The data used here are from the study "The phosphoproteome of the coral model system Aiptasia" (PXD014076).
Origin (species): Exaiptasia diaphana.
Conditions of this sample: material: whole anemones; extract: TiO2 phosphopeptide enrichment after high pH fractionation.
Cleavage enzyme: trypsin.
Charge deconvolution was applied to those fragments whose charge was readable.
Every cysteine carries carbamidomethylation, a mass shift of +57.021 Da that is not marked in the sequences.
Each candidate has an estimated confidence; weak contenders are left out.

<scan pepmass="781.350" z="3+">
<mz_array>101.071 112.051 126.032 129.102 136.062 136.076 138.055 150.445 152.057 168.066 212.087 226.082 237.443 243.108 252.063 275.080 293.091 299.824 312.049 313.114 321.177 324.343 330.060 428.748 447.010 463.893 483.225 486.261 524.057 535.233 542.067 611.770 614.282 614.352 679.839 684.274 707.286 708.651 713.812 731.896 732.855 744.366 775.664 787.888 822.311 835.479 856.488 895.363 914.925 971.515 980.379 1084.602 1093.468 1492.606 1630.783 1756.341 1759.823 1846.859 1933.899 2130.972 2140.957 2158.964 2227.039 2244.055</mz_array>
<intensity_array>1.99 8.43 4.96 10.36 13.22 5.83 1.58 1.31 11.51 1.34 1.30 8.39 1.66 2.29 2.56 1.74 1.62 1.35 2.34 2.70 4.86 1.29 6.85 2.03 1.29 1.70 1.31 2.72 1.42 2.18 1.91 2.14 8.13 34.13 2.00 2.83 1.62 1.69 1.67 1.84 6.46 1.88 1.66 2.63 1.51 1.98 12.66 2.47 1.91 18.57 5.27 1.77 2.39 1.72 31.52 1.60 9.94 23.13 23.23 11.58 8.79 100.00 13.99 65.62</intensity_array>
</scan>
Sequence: ISQSS[+79.9663]EGSQNCIDGGKPPVSSK (0.50); or IS[+79.9663]QSSEGSQNCIDGGKPPVSSK (0.25); or ISQS[+79.9663]SEGSQNCIDGGKPPVSSK (0.15)
From protein: Rho GTPase-activating protein 26 (A0A913YFY7); Location: 707-728; Protein's organism: Exaiptasia diaphana; Measured neutral mass: 2341.028 Da
Fragment matches (top candidate): 321.177 -> y3, 614.352 -> y6, 856.488 -> y9, 428.748 -> y9^2, 971.515 -> y10, 486.261 -> y10^2, 1084.602 -> y11, 679.839 -> y13^2, 1630.783 -> y16, 1759.823 -> y17, 129.102 -> y1-H2O, 914.925 -> y18-H3PO4^2, 2130.972 -> y21-H3PO4, 614.282 -> b6-H3PO4, 101.071 -> immonium Q